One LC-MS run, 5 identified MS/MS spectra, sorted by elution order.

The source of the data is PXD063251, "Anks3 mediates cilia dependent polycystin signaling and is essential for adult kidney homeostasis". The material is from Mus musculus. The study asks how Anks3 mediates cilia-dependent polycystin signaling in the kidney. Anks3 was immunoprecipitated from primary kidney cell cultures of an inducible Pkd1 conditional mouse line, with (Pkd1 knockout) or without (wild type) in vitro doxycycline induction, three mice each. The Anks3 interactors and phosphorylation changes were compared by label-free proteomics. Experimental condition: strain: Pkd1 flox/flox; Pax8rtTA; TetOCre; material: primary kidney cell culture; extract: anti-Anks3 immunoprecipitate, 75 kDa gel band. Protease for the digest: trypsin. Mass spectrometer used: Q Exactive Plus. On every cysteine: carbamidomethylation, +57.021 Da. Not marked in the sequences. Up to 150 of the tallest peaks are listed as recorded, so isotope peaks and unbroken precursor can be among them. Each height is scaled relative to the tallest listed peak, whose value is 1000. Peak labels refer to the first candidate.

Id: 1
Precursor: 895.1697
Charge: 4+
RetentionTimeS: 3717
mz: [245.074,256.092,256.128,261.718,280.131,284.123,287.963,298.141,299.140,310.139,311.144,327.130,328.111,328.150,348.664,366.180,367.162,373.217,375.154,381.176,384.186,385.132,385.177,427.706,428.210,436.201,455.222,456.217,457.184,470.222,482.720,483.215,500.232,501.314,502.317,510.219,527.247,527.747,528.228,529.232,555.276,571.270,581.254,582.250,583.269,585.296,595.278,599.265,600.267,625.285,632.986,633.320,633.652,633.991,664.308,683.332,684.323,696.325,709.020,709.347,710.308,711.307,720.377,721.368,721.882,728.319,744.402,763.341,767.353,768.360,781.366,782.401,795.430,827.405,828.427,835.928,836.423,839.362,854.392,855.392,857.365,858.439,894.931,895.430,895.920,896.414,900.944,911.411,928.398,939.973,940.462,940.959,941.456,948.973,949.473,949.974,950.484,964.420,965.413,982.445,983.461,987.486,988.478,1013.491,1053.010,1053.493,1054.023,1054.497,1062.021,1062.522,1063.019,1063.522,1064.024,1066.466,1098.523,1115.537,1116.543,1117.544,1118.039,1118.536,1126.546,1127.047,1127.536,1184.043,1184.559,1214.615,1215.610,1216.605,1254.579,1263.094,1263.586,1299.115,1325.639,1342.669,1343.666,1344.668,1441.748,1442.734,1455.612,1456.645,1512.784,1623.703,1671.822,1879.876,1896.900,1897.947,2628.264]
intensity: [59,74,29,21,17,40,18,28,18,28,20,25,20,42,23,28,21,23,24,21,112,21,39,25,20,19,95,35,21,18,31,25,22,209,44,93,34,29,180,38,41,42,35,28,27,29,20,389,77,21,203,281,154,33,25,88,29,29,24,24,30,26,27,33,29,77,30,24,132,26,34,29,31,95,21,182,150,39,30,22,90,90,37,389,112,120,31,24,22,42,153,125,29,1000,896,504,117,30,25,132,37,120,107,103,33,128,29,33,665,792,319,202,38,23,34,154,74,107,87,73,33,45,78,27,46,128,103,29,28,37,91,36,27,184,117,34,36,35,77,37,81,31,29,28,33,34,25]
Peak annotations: 501.314 -> y4+; 744.402 -> y6+ +QD; 858.439 -> y7+ +N; 987.486 -> y8+ +E; 1115.537 -> y9+ +Q; 1214.615 -> y10+ +V; 1342.669 -> y11+ +Q; 1441.748 -> y12+ +V; 721.368 -> y12++; 1512.784 -> y13+ +A; 835.928 -> y15++ +GT; 948.973 -> y17++ +PE; 632.986 -> y17+++; 1013.491 -> y18++ +E; 1062.021 -> y19++ +P; 1126.546 -> y20++ +E; 1184.043 -> y21++ +D; 1263.094 -> y23++ +GT; 298.141 -> b3+ +APE; 528.228 -> b5+ +TE; 599.265 -> b6+ +A; 696.325 -> b7+ +P; 767.353 -> b8+ +A; 854.392 -> b9+ +S; 982.445 -> b10+ +Q; 1053.493 -> b11+ +A; 1455.612 -> b15+; 1098.523 -> y9-NH3+; 1325.639 -> y11-NH3+; 827.405 -> y15-NH3++; 1879.876 -> y17-NH3+; 939.973 -> y17-H2O++; 940.462 -> y17-NH3++; 1053.010 -> y19-H2O++; 1117.544 -> y20-H2O++; 1254.579 -> y23-NH3++; 280.131 -> b3-H2O+; 381.176 -> b4-H2O+; 510.219 -> b5-H2O+; 581.254 -> b6-H2O+; 964.420 -> b10-H2O+; 500.232 -> a5+; 571.270 -> a6+; 256.128 -> internal-PAS; 284.123 -> internal-PEG; 310.139 -> internal-PET-H2O; 328.150 -> internal-PET; 384.186 -> internal-PASQ; 455.222 -> internal-PASQA; 555.276 -> internal-PEGTAV; 625.285 -> internal-PETEAP; 502.317 -> y4+ isotope; 529.232 -> b5+ isotope; 600.267 -> b6+ isotope; 633.320 -> y17+++ isotope; 633.652 -> y17+++ 2nd isotope; 633.991 -> y17+++ 3rd isotope; 768.360 -> b8+ isotope; 836.423 -> y15++ isotope; 855.392 -> b9+ isotope; 940.959 -> y17-NH3++ isotope; 941.456 -> y17-NH3++ 2nd isotope; 949.473 -> y17++ isotope; 949.974 -> y17++ 2nd isotope; 950.484 -> y17++ 3rd isotope; 1054.497 -> b11+ isotope; 1062.522 -> y19++ isotope; 1063.019 -> y19++ 2nd isotope; 1063.522 -> y19++ 3rd isotope; 1116.543 -> y9+ isotope; 1118.039 -> y20-H2O++ isotope; 1118.536 -> y20-H2O++ 2nd isotope; 1127.047 -> y20++ isotope; 1215.610 -> y10+ isotope; 1216.605 -> y10+ 2nd isotope; 1263.586 -> y23++ isotope; 1343.666 -> y11+ isotope; 1344.668 -> y11+ 2nd isotope
Best hit: APETEAPASQAGTDEPEPEGTAVQVQENQDTRPK
Estimated confidence: 0.85
Not ruled out: PAETEAPASQAGTDEPEPEGTAVQVQENQDTRPK (prob. 0.10)
The order of two neighbouring residues is in doubt.
Precursor error: +1.3 ppm
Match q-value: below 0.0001
Protein match: Melanoma-associated antigen D1 (Maged2, Q9ER67)
Organism: Mus musculus
Precursor neutral mass: 3576.650 Da
Residues whose order the peaks leave open: A1-E3, T4-E5, G12-T13, P18-E19, G20-T21, Q29-D30, T31-K34

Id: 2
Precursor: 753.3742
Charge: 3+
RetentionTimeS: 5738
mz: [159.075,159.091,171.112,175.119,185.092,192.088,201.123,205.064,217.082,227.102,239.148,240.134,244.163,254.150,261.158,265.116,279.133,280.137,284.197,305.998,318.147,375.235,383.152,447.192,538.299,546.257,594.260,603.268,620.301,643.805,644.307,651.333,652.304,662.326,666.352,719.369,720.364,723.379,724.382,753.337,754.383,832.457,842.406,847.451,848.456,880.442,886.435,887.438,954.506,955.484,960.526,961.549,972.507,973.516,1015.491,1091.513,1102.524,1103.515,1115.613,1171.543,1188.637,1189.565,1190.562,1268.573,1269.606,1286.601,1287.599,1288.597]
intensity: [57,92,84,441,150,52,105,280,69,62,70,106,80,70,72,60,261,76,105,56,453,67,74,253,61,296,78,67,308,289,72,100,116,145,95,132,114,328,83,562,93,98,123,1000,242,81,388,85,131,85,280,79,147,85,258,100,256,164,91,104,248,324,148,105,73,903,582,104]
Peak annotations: 175.119 -> y1+ +R; 375.235 -> y3+ +TV; 538.299 -> y4+ +Y; 666.352 -> y5+ +Q; 723.379 -> y6+ +G; 886.435 -> y7+ +Y; 1015.491 -> y8+ +E; 1102.524 -> y9+ +S; 1189.565 -> y10+ +S; 1286.601 -> y11+ +P; 643.805 -> y11++; 972.507 -> b9+; 1171.543 -> y10-H2O+; 1268.573 -> y11-H2O+; 239.148 -> b2-H2O+; 240.134 -> b2-NH3+; 842.406 -> b8-NH3+; 954.506 -> b9-H2O+; 955.484 -> b9-NH3+; 185.092 -> internal-PS; 201.123 -> internal-TV; 217.082 -> internal-SE; 261.158 -> internal-FL; 644.307 -> y11++ isotope; 724.382 -> y6+ isotope; 887.438 -> y7+ isotope; 973.516 -> b9+ isotope; 1190.562 -> y10+ isotope; 1287.599 -> y11+ isotope; 1288.597 -> y11+ 2nd isotope
Best hit: QKPSEAAFLPSSEYGQYTVR
Estimated confidence: 0.99
Not ruled out: nothing close
Precursor error: -0.3 ppm
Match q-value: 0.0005
Protein match: WD repeat and coiled-coil-containing protein (Wdcp, Q6NV72)
Organism: Mus musculus
Precursor neutral mass: 2257.101 Da
Residues whose order the peaks leave open: Q1-L9, T18-V19

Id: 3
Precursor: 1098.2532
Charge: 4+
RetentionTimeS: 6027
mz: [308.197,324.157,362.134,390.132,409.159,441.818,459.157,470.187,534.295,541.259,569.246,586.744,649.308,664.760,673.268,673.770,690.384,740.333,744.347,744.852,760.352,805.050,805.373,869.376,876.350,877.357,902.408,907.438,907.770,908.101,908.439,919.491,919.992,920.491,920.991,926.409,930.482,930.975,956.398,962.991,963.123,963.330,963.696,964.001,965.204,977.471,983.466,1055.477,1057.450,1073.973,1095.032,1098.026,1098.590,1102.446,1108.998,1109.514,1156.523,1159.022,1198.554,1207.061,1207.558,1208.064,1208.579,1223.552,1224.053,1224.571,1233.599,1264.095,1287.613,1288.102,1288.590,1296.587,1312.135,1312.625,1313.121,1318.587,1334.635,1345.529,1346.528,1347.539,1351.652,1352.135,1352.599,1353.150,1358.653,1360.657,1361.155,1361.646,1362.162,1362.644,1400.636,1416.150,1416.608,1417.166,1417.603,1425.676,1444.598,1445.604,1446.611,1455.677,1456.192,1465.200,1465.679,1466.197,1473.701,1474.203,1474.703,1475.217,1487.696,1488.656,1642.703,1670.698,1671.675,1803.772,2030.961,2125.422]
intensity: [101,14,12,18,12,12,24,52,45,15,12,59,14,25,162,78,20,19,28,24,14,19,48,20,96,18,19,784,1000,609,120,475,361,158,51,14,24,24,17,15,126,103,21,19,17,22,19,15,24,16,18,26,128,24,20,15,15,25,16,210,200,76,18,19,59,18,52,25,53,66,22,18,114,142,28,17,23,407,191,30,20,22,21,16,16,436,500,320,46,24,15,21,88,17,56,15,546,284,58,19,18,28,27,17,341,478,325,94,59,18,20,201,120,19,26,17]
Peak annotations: 1358.653 -> y12+; 1487.696 -> y13+ +E; 744.347 -> y13++; 902.408 -> y16++ +SND; 1108.998 -> y20++; 1207.061 -> y22++ +PV; 805.050 -> y22+++; 1312.135 -> y24++ +PL; 1360.657 -> y25++ +P; 907.438 -> y25+++; 1473.701 -> y27++ +PE; 390.132 -> b3+ +(+42.01)-MDT; 876.350 -> b7+; 1102.446 -> b9+ +PE; 1345.529 -> b11+ +NE; 673.268 -> b11++; 1444.598 -> b12+ +V; 1670.698 -> b14+ +PE; 1198.554 -> y22-NH3++; 1351.652 -> y25-H2O++; 1352.135 -> y25-NH3++; 1465.200 -> y27-NH3++; 459.157 -> b4-H2O+; 664.760 -> b11-NH3++; 362.134 -> a3+; 1416.608 -> a12+; 1642.703 -> a14+; 308.197 -> internal-PPL; 324.157 -> internal-PEP; 470.187 -> internal-PENE; 534.295 -> internal-PEPPL; 673.770 -> b11++ isotope; 744.852 -> y13++ isotope; 877.357 -> b7+ isotope; 907.770 -> y25+++ isotope; 908.101 -> y25+++ 2nd isotope; 908.439 -> y25+++ 3rd isotope; 1207.558 -> y22++ isotope; 1208.064 -> y22++ 2nd isotope; 1346.528 -> b11+ isotope; 1347.539 -> b11+ 2nd isotope; 1361.155 -> y25++ isotope; 1361.646 -> y25++ 2nd isotope; 1417.603 -> a12+ isotope; 1445.604 -> b12+ isotope; 1446.611 -> b12+ 2nd isotope; 1474.203 -> y27++ isotope; 1474.703 -> y27++ 2nd isotope; 1475.217 -> y27++ 3rd isotope
Best hit: (+42.01)-MDTSENRPENEVPEPPLPVADQVSNDERPEGGAEEEEKK
Estimated confidence: 0.90
Not ruled out: nothing close
Precursor error: +0.2 ppm
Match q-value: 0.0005
Protein match: Apoptotic chromatin condensation inducer in the nucleus (Acin1, Q9JIX8)
Organism: Mus musculus
Precursor neutral mass: 4388.984 Da
Residues whose order the peaks leave open: M1-T3, S4-R7, P8-E9, N10-E11, P13-E14, P16-L17, P18-V19, A20-V23, S24-D26, R28-K39

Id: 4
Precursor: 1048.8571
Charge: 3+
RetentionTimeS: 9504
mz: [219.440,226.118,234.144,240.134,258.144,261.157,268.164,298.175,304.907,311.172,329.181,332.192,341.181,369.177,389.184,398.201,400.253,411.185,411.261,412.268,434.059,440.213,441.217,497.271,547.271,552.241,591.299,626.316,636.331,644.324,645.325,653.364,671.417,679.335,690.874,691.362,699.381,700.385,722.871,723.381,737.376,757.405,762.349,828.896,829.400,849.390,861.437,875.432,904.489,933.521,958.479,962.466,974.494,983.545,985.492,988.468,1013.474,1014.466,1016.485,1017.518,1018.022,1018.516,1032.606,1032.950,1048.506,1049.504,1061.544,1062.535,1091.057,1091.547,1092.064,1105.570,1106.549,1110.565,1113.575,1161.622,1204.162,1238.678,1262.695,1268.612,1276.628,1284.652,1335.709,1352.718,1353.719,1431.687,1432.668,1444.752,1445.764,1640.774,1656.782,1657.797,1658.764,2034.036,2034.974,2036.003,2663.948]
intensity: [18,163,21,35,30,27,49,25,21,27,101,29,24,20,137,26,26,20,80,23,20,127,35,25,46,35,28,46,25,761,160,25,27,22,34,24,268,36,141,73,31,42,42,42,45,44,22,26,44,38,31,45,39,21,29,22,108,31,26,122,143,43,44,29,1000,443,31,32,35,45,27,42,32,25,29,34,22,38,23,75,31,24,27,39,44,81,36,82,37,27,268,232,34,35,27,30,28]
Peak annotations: 234.144 -> y2+ +SK; 547.271 -> y5+ +PSE; 644.324 -> y6+ +P; 757.405 -> y7+ +L; 958.479 -> y9+ +SN; 1268.612 -> y11+ +YF; 1431.687 -> y12+ +Y; 1656.782 -> y14+ +PQ; 828.896 -> y14++; 258.144 -> b3+ +VAS; 329.181 -> b4+ +A; 1276.628 -> b12+; 626.316 -> y6-H2O+; 240.134 -> b3-H2O+; 311.172 -> b4-H2O+; 497.271 -> b6-H2O+; 389.184 -> internal-M(+15.99)QL; 411.185 -> internal-PPSE; 552.241 -> internal-PQYY; 762.349 -> internal-PELFM(+15.99)Q; 645.325 -> y6+ isotope; 829.400 -> y14++ isotope; 1657.797 -> y14+ isotope
Best hit: VASAVSPELFM(+15.99)QLVPQYYFSNLPPSESK
Estimated confidence: 0.90
Not ruled out: nothing close
Precursor error: -1.0 ppm
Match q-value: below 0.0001
Protein match: Putative pre-mRNA-splicing factor ATP-dependent RNA helicase DHX32 (Dhx32, Q8BZS9)
Organism: Mus musculus
Precursor neutral mass: 3143.549 Da
Residues whose order the peaks leave open: V1-S3, V5-Q12, L13-V14, P15-Q16, Y18-F19, S20-N21, P24-E26, S27-K28

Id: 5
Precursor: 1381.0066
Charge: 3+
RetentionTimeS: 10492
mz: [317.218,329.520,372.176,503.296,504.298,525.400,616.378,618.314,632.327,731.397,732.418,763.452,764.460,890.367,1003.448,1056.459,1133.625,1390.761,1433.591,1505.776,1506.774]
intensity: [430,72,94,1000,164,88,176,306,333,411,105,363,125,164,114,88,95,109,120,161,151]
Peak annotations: 317.218 -> y3+ +IGK; 616.378 -> y5+ +IW; 763.452 -> y6+ +F; 1133.625 -> y9+ +EQI; 1390.761 -> y11+ +AW; 1505.776 -> y12+ +D; 503.296 -> b4+; 632.327 -> b5+ +E; 731.397 -> b6+ +V; 372.176 -> internal-IEE; 504.298 -> b4+ isotope; 764.460 -> y6+ isotope; 1506.774 -> y12+ isotope
Best hit: FIIEEVPGEFTQDDLAEDDVM(+15.99)LLDAWEQIFIWIGK
Estimated confidence: 0.90
Not ruled out: nothing close
Precursor error: +0.3 ppm
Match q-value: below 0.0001
Protein match: Scinderin (Scin, Q60604)
Organism: Mus musculus
Precursor neutral mass: 4139.998 Da
Residues whose order the peaks leave open: F1-E4, P7-L23, A25-W26, E27-I29, I31-W32, I33-K35